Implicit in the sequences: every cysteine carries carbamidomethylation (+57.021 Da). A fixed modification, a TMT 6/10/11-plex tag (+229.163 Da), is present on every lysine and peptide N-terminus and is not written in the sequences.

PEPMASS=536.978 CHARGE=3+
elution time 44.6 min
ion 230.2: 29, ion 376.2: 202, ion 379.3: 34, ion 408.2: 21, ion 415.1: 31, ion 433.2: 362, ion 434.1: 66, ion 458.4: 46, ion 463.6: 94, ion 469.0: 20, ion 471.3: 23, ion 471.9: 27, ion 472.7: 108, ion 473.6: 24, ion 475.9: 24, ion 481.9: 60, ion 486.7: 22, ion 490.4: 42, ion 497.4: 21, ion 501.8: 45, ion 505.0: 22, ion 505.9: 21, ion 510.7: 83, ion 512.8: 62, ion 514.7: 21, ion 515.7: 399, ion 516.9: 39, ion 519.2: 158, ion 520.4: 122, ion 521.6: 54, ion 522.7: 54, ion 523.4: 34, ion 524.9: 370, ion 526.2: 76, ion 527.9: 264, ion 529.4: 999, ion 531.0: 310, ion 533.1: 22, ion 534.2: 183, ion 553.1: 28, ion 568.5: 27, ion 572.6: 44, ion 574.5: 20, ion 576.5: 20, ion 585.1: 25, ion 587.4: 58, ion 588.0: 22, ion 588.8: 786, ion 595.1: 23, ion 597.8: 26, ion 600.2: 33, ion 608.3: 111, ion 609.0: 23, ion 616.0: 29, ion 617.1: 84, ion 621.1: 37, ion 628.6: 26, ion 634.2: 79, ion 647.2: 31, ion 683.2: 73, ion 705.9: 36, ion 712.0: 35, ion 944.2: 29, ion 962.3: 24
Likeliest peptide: EAGLSSSTITGK - 0.90
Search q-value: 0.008
Protein: Calmodulin-regulated spectrin-associated protein 1 (Camsap1, A2AHC3)
Position in protein: 1188-1199
Organism: Mus musculus
Precursor neutral mass: 1607.912 Da
Fragment ions: y(1) (376.2); y(2) (433.2); y(2) M+1 (434.1); b(8)-H2O^2 (472.7); b(9)-H2O^2 (529.4); p-H2O^3 (531.0); y(3) (534.2); b(10)^2 (588.8); b(4) (600.2); b(11)-H2O^2 (608.3); y(11)-H2O^2 or b(11)^2 (617.1); b(8) (962.3)

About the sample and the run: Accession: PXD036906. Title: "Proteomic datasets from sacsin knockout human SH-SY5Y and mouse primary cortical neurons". Biological source: Mus musculus. The protein sample was treated with trypsin for digestion. Fragmentation mode: CID. The fragment scans are low resolution (about ±0.5 m/z).